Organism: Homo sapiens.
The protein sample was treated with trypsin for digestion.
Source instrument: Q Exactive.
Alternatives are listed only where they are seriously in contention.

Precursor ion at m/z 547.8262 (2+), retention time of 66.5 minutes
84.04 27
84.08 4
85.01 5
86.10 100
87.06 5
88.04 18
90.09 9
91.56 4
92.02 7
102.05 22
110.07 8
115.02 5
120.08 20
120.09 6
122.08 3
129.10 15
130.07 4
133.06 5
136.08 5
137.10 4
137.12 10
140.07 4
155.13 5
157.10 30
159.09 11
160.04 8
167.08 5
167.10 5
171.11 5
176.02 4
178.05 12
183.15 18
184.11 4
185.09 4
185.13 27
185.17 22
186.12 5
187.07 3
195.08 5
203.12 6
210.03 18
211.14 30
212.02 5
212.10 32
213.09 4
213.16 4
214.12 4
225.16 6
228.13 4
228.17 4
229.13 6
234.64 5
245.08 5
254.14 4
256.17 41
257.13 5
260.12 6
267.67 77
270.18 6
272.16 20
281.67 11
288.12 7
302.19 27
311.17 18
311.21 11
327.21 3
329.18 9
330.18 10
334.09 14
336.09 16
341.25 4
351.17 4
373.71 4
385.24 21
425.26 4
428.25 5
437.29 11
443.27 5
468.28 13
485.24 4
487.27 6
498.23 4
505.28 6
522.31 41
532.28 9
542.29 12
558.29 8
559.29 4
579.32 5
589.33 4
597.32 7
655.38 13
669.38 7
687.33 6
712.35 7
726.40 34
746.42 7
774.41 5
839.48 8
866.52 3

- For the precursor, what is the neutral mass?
  Evaluating 2 × (m/z − 1.00728) gives 1093.638 Da.

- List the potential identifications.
  VGVIGFPNVGK(+8.01), 99%

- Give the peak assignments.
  [(155.13, "y1"), (311.21, "y3"), (425.26, "y4"), (522.31, "y5"), (669.38, "y6"), (726.40, "y7"), (839.48, "y8"), (157.10, "b2"), (256.17, "b3"), (137.12, "y1-H2O"), (505.28, "y5-NH3"), (129.10, "a2"), (228.17, "a3"), (270.18, "internal GVI"), (311.17, "internal PNV"), (86.10, "imm(L/I)"), (87.06, "imm(N)"), (120.08, "imm(F)")]

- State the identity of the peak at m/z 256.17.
  m/z 256.17 is due to b3, that is, the first 3 residues (VGV), charge 1+.

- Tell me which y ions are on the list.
  y1, y3, y4, y5, y6, y7 and y8.